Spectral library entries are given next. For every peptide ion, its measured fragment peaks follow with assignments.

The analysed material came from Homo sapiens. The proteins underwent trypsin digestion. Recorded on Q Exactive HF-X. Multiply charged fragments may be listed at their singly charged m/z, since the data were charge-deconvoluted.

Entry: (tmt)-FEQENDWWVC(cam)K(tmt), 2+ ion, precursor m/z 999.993
101.071 23 immonium Q
102.055 24 immonium E
110.071 71
120.081 77 immonium F
136.062 154
136.076 137
138.055 59
152.057 48
156.123 28
159.092 111 immonium W
173.150 67
175.119 35
175.156 56
181.097 23
186.153 45
188.160 49
193.097 26
199.071 21
199.108 26
204.087 25
213.171 84
213.180 95
214.119 38
219.080 45
224.103 35
229.167 37
230.170 999 cleaved tag
246.091 21
279.098 26
313.244 21
315.259 90
334.107 28
336.119 34
343.254 83
348.070 48
349.244 85 a1
376.276 384 y1
377.239 124 b1
387.706 24
389.251 30
391.129 36
407.157 25
435.188 23
473.328 202
478.287 37 a2
487.308 21
495.742 20
503.285 82
505.318 178
506.281 139 b2
513.335 54
525.193 22
536.306 276 y2
584.369 35
602.355 45
604.387 119
606.346 36 a3
620.398 30
634.338 75 b3
635.375 161 y3
705.381 28
715.439 57
735.387 27 a4
735.429 55
763.383 83 b4
786.474 30
792.416 34
821.453 111 y4
847.525 41
849.472 139
877.425 37 b5
879.444 24
916.497 26
944.488 87
948.540 45
980.494 23
992.452 362 b6
1007.533 165 y5
1008.484 163
1043.558 39
1075.545 21
1095.609 41
1100.582 41
1107.556 88
1122.561 27 y6
1150.536 39 a7
1164.579 55
1178.531 137 b7
1254.711 30
1263.643 39
1336.617 27 a8
1364.608 69 b8
1365.645 22 y8
1378.670 31
1421.733 31
1493.699 20 y9
1825.839 23
1842.857 141
1981.945 46
1998.977 433 precursor
Confidence: high, 99%

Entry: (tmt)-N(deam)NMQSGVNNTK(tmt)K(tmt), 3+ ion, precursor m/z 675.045
101.071 31 immonium Q
110.071 15
112.050 16
136.062 28
157.133 13
173.150 11
175.119 12
175.156 14
188.160 20
209.104 17
212.103 14
230.114 19
230.170 177 cleaved tag
248.181 150
273.212 36
345.197 324 b1
376.275 58 y1
447.313 14
459.240 33 b2
562.285 10 a3
590.280 23 b3
670.037 25
718.341 25 b4
733.534 18 y2
834.582 34 y3
862.394 28 b6
906.544 20
917.983 10
948.626 41 y4
961.461 15 b7
1001.532 14
1062.671 62 y5
1075.505 12 b8
1149.663 12
1218.760 32 y7
1305.790 56 y8
1373.661 11
1416.823 11 y9-NH3
1433.850 29 y9
1506.783 12
1522.805 61
1564.886 19 y10
1584.841 17
1647.852 18 b11
1661.907 39 y11-NH3
1665.867 19
1667.879 14
1678.932 201 y11
1710.872 56
1776.935 17
1793.962 58
1814.953 13
1831.962 17
1849.974 130
1866.998 558
1979.104 25
2006.100 114
2023.122 999 precursor
Confidence: high, 98%

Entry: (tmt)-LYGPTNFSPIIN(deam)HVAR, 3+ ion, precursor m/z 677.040
103.054 31
110.071 173 immonium H
112.087 22 immonium R-NH3
120.081 714 immonium F
133.043 22
136.076 112 immonium Y
155.081 21 internal GP
156.077 19
157.097 30 internal SP-CO
158.092 30 y1-NH3
171.113 37 internal VA
173.150 52
175.119 225 y1
175.156 26
176.159 34
181.097 33
183.149 288 internal PI-CO
185.092 38 internal SP
186.153 35
188.160 31
209.140 47 internal HV-CO
211.144 169 internal PI
217.097 22
225.098 39 internal N(deam)H-CO
230.170 819 cleaved tag
234.124 42 internal NF-CO
237.134 87 internal HV
238.118 37
246.156 51 y2
248.180 84
253.094 54 internal N(deam)H
262.119 25 internal NF
313.150 24 internal PTN
315.259 112 a1
329.238 22
343.254 269 b1
345.224 52 y3
352.161 48 internal N(deam)HV
358.212 35
358.722 26
365.238 196
366.176 27 internal IN(deam)H
376.275 187
394.237 25
433.297 57
465.257 48 y4-NH3
473.328 20
474.294 22
478.323 31 a2
482.283 999 y4
490.286 21
492.265 33
505.318 100
506.318 257 b2
531.316 38
532.366 41
535.346 22 a3
563.339 639 b3
576.314 26 internal PIIN(deam)H
579.299 21
580.282 41 y5-NH3
597.310 294 y5
603.370 33
604.386 72
629.324 135
688.389 21
710.394 229 y6
717.415 41
733.445 87 a5
743.432 181 b5-H2O
750.438 39
751.455 119
761.440 233 b5
785.459 277
812.450 38
823.478 61 y7
847.488 78 a6
849.506 21
857.471 81 b6-H2O
862.449 36
875.483 447 b6
889.477 26
920.531 337 y8
961.592 294
978.552 25
995.559 32
1007.562 69 y9
1022.550 117 b7
1073.546 34
1081.585 23 a8
1091.572 37 b8-H2O
1092.556 31 b8-NH3
1109.580 45 b8
1124.655 35
1197.697 148
1260.803 23
1353.736 49
1353.816 488
2218.340 21
2373.467 24
Confidence: high, 99%